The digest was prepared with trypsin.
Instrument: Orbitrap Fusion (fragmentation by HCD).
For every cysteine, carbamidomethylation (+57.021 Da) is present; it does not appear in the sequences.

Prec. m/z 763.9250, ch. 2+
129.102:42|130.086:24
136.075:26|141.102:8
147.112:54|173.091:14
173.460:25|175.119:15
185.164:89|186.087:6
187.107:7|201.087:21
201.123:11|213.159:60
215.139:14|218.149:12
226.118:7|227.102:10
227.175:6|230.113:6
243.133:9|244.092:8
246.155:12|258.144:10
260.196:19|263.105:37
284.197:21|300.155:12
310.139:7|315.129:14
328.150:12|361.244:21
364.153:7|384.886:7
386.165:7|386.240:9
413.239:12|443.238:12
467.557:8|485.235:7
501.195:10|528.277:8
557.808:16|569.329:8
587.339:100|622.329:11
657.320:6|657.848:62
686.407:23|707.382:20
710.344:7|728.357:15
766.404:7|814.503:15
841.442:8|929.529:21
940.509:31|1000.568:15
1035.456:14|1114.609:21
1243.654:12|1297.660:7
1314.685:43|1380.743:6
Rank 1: IVAENADKVPE(me)SLK (55%) / anything else (45%)
Neutral mass: 1525.835 Da
Interpreted peaks: 129.10 y1-H2O | 130.09 y1-NH3 | 147.11 y1 | 173.09 internal AE-CO | 185.16 a2 | 186.09 internal NA | 201.09 internal AE | 201.12 internal SL | 213.16 b2 | 244.09 internal EN | 260.20 y2 | 284.20 b3 | 300.16 internal VAE | 310.14 internal PE(me)S-H2O | 315.13 internal AEN | 328.15 internal PE(me)S | 386.17 internal AENA | 413.24 b4 | 557.81 y10 2+ | 569.33 y5-H2O | 587.34 y5 | 622.33 y11 2+ | 657.85 y12 2+ | 686.41 y6 | 707.38 y13 2+ | 814.50 y7 | 841.44 b8 | 929.53 y8 | 940.51 b9 | 1000.57 y9 | 1114.61 y10 | 1243.65 y11 | 1297.66 y12-NH3 | 1314.69 y12 | 1380.74 b13